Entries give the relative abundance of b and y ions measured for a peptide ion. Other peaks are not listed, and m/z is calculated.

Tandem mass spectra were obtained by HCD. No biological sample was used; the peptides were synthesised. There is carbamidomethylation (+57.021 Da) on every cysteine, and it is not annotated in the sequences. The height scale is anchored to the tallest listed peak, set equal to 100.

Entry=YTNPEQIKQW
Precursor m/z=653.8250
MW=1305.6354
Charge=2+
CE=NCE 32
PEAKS
205.10 , 47 (y1)
265.12 , 53 (b2)
333.16 , 31 (y2)
379.16 , 18 (b3)
461.25 , 82 (y3)
464.75 , 67 (y7^2)
521.77 , 13 (y8^2)
574.33 , 24 (y4)
702.39 , 22 (y5)
733.32 , 13 (b6)
831.44 , 13 (y6)
846.40 , 11 (b7)
928.49 , 100 (y7)
974.49 , 4 (b8)
1042.53 , 24 (y8)
1102.55 , 9 (b9)
1143.58 , 7 (y9)
END

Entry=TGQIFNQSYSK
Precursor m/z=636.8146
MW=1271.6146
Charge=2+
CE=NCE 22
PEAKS
147.11 , 7 (y1)
159.08 , 10 (b2)
234.14 , 22 (y2)
287.14 , 100 (b3)
397.21 , 11 (y3)
400.22 , 43 (b4)
437.21 , 3 (y7^2)
484.24 , 19 (y4)
493.75 , 2 (y8^2)
547.29 , 15 (b5)
557.78 , 32 (y9^2)
586.29 , 9 (y10^2)
612.30 , 12 (y5)
661.33 , 3 (b6)
726.34 , 38 (y6)
789.39 , 4 (b7)
873.41 , 93 (y7)
876.42 , 2 (b8)
986.49 , 48 (y8)
1039.48 , 3 (b9)
1114.55 , 3 (y9)
1126.52 , 2 (b10)
1171.57 , 1 (y10)
END

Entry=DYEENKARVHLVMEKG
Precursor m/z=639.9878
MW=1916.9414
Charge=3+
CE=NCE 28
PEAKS
204.13 , 44 (y2)
279.10 , 33 (b2)
333.18 , 11 (y3)
464.22 , 11 (y4)
563.29 , 11 (y5)
570.32 , 11 (y10^2)
621.80 , 33 (b10^2)
678.34 , 56 (b11^2)
691.39 , 33 (y12^2)
727.87 , 56 (b12^2)
755.91 , 44 (y13^2)
793.39 , 44 (b13^2)
820.43 , 67 (y14^2)
857.91 , 100 (b14^2)
END

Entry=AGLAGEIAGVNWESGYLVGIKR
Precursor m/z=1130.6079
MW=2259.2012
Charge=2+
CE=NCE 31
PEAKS
175.12 , 56 (y1)
242.15 , 56 (b3)
303.21 , 31 (y2)
313.19 , 25 (b4)
370.21 , 19 (b5)
416.30 , 6 (y3)
473.32 , 81 (y4)
499.25 , 100 (b6)
572.39 , 31 (y5)
612.34 , 44 (b7)
683.37 , 25 (b8)
685.47 , 25 (y6)
740.39 , 19 (b9)
789.43 , 6 (y14^2)
839.46 , 12 (b10)
881.49 , 6 (y16^2)
905.56 , 19 (y8)
953.51 , 6 (b11)
974.52 , 6 (y18^2)
992.59 , 44 (y9)
1010.04 , 6 (y19^2)
1121.63 , 38 (y10)
1307.71 , 38 (y11)
1421.75 , 75 (y12)
1520.82 , 12 (y13)
1577.84 , 62 (y14)
1648.88 , 50 (y15)
1761.96 , 12 (y16)
END